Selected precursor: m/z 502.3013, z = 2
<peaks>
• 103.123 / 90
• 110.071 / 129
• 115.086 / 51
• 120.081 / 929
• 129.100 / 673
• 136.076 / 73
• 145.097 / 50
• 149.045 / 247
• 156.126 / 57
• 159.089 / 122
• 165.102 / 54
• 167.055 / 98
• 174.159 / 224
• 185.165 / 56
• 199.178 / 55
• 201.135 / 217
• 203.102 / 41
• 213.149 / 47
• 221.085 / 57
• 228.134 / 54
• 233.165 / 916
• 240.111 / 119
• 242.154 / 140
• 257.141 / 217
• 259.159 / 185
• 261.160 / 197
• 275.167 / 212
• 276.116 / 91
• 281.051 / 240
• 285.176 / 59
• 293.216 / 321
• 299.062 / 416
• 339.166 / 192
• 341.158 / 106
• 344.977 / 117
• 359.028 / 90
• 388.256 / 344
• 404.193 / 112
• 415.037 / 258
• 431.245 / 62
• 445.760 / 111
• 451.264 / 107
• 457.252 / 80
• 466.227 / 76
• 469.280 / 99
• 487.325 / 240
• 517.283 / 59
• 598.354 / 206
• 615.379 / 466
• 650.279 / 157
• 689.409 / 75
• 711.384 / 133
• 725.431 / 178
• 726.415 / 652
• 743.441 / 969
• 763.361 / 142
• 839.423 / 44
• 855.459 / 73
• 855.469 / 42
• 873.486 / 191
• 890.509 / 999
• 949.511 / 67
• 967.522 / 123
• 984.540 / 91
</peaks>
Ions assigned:
ion	m/z
y2	275.17
y3	388.26
y4	487.33
y5	615.38
y6	743.44
y7	890.51
y7 2+	445.76
b2	261.16
b4	517.28
y5-NH3	598.35
y6-NH3	726.42
y7-NH3	873.49
a2	233.17
int QV	228.13
int FQQ	404.19
int QQVL	469.28
F immonium	120.08
Plausible peptides:
  IFQQVLQK 0.99
Monoisotopic mass: 1002.5862 Da
Error: +1.8 ppm
Share of listed intensity explained: 52%
Cleavages seen: 6 of 7
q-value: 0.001
Neutral mass: 1002.588 Da
Order not fixed by the main ion series: Q7-K8

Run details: Proteins were cut into peptides with trypsin.